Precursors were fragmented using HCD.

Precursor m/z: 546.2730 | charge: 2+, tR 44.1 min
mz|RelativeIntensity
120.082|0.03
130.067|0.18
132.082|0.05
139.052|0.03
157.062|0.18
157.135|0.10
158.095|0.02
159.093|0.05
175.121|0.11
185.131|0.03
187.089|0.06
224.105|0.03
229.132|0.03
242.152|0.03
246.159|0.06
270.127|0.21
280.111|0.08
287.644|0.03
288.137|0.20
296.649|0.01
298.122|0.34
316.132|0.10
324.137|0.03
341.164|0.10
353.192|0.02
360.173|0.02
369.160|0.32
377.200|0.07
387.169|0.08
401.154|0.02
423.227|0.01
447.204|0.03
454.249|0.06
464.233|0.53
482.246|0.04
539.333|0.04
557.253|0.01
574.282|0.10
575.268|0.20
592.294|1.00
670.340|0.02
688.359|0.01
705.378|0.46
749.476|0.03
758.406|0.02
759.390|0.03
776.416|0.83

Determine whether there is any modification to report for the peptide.
Yes. Modification entry: deamidation on Q1.

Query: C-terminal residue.
Arginine [R].

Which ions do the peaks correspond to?
175.12,y1
246.16,y2
377.20,y3
464.23,y4
592.29,y5
296.65,y5(2+)
705.38,y6
353.19,y6(2+)
776.42,y7
316.13,b2
387.17,b3
158.10,y1-NH3
229.13,y2-NH3
360.17,y3-NH3
447.20,y4-NH3
224.11,y4-NH3(2+)
574.28,y5-H2O
575.27,y5-NH3
287.64,y5-H2O(2+)
758.41,y7-H2O
759.39,y7-NH3
298.12,b2-H2O
369.16,b3-H2O
482.25,b4-H2O
288.14,a2
157.14,internal-AI-CO
185.13,internal-AI
242.15,internal-IQ
159.09,Imm-W

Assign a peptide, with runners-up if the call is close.
1. Q(+0.98)WAIQSMAR	99%

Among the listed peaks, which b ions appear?
b2 and b3.